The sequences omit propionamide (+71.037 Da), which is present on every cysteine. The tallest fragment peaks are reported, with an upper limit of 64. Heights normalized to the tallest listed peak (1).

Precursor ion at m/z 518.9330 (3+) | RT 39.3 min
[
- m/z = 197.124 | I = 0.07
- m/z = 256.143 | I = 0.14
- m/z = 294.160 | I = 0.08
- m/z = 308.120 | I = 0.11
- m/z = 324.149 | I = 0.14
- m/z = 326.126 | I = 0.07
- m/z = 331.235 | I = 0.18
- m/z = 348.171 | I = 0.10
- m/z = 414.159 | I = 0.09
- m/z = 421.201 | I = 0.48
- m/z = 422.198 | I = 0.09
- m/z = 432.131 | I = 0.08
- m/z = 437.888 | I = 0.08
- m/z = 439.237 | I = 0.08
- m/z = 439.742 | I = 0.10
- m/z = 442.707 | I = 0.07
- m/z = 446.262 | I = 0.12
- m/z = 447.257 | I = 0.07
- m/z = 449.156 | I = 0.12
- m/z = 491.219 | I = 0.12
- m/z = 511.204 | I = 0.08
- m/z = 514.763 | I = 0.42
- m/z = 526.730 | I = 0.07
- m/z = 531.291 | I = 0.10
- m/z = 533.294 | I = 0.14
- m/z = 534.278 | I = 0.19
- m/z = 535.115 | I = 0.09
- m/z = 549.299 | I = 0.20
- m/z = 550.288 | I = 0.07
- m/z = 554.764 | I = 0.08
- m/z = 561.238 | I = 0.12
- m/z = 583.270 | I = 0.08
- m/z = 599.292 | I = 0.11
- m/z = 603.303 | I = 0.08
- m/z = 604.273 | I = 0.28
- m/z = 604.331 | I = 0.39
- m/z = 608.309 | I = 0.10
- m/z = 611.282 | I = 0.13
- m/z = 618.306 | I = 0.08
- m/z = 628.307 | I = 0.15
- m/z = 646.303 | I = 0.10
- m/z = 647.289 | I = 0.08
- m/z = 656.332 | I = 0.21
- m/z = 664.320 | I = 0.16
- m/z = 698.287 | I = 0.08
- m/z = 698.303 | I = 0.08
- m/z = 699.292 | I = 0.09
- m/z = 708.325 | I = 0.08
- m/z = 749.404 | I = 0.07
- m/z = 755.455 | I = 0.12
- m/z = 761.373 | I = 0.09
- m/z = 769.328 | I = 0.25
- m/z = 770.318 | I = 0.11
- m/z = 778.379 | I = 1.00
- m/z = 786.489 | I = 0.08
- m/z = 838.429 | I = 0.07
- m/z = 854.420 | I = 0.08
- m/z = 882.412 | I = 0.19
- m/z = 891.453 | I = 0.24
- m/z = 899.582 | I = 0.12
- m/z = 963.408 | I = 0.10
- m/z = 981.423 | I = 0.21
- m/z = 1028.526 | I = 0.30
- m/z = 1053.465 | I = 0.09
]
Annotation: [(331.24, "y3"), (446.26, "y4"), (533.29, "y5"), (604.33, "y6"), (778.38, "y7"), (891.45, "y8"), (1028.53, "y9"), (514.76, "y9^2+"), (656.33, "y11^2+"), (437.89, "y11^3+"), (664.32, "b5"), (599.29, "y10-NH3^2+"), (647.29, "b5-NH3"), (324.15, "b5-NH3^2+"), (421.20, "internal-PWH"), (611.28, "internal-WHIC"), (708.33, "internal-PWHIC")]
Shortlist:
1. DKPWHICASDAIK (confident)
PTMs: only the fixed ones
Formula: C69H107N19O20S
Calculated monoisotopic mass: 1553.7660 Da
Intensity explained: 46%
Bond coverage: 8 of 12
Source protein: ADP-ribosylation factor-like protein 6 (ARL6, Q9H0F7)
Protein positions: 154-166
Order not fixed by the main ion series: D1-K2, P3-W4, A11-K13

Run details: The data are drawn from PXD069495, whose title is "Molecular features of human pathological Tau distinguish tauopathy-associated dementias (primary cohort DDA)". The sample material stems from Homo sapiens. The sample: material: cerebral cortex; clinical group: chronic traumatic encephalopathy; extract: sarkosyl-insoluble fraction. The sample was digested using trypsin. The mass spectrometer used for acquisition was timsTOF Pro.